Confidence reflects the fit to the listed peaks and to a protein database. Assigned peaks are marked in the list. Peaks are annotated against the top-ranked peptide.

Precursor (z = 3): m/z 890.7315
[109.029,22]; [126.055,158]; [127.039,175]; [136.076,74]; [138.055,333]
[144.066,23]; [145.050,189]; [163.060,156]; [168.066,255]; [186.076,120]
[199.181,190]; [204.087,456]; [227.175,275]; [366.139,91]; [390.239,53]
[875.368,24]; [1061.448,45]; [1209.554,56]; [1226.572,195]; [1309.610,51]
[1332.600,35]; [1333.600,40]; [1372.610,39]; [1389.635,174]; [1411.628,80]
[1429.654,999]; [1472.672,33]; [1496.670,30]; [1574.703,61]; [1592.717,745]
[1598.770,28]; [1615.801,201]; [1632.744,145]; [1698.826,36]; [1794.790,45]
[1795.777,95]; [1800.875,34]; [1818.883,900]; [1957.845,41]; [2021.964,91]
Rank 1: unassigned
Precursor neutral mass: 2669.173 Da

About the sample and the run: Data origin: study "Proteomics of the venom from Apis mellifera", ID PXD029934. The origin of the sample is Apis mellifera. Sample conditions: material: crude venom. The protease here was trypsin. These spectra were measured on Q Exactive HF-X.